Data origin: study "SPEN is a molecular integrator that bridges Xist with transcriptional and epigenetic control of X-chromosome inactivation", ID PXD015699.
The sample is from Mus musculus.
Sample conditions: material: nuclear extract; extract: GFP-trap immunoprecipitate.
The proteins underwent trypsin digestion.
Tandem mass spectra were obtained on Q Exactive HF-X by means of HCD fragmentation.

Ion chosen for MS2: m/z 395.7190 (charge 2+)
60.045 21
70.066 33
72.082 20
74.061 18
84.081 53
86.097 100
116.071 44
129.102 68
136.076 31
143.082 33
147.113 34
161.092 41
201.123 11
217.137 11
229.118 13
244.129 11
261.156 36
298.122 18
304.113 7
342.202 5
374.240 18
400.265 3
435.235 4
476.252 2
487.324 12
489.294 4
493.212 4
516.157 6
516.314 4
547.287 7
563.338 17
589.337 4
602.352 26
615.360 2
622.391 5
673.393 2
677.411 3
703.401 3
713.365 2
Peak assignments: {"y1 +K": 147.113, "y2 +N": 261.156, "y3 +I": 374.240, "y4 +I": 487.324, "y5 +D": 602.352, "y6 +T": 703.401, "b3 +STD": 304.113, "y1-H2O": 129.102, "y2-NH3": 244.129, "a1": 60.045, "a2": 161.092, "int. DI-CO": 201.123, "int. DI": 229.118, "int. DII": 342.202, "T immonium": 74.061, "K-NH3 immonium": 84.081, "L/I immonium": 86.097}
Proposed sequence: STDIINK
Match confidence: secure
Not ruled out: none in contention
PTMs: none; Mass error: +0.3 ppm; Explained intensity: 65%; Bonds covered: 6 of 6; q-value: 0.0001; Protein: Kinesin-like protein KIF11 (Kif11, Q6P9P6); Location: 757-763; Observed mass: 789.423 Da; Order not shown by the fragments: none